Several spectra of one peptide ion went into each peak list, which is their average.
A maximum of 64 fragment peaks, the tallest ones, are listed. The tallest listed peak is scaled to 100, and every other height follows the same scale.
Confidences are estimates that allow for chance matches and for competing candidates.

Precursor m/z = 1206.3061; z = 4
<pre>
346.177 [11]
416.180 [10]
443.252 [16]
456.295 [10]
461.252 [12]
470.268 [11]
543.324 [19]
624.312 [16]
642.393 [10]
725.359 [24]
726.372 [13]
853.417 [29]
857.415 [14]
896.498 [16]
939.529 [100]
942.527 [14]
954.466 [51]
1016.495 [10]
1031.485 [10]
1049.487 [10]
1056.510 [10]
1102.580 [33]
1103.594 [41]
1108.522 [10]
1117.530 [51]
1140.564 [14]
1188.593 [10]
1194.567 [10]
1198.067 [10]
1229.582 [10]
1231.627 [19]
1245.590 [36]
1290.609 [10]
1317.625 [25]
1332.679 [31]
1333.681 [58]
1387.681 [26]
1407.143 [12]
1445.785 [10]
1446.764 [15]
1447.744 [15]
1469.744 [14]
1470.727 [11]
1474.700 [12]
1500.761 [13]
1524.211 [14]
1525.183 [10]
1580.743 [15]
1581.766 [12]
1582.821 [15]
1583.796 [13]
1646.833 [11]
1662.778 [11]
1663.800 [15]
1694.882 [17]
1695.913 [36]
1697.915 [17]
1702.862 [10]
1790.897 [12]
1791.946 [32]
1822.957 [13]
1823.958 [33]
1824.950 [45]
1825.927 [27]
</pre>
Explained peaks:
* 461.252 = y4
* 624.312 = y5
* 725.359 = y6
* 726.372 = y6 13C
* 853.417 = y7
* 954.466 = y8
* 1117.530 = y9
* 1245.590 = y10
* 1500.761 = y13
* 1663.800 = y14
Suggested sequence: DDQN[Deamidated]SPLYIGN[Deamidated]GDRAETYTGGLKYDAN[Deamidated]NIYLAAQYTQTYNATR
Reliability: 25%
Next best: DDQN[Deamidated]SPLYIGN[Deamidated]GDRAETYTGGLKYDANN[Deamidated]IYLAAQYTQTYNATR 20%; DDQNSPLYIGN[Deamidated]GDRAETYTGGLKYDAN[Deamidated]N[Deamidated]IYLAAQYTQTYNATR 10%; something else 45%
Same sequence; the site is what is uncertain.

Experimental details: The sample was sourced from Escherichia coli. The data were collected using HCD fragmentation.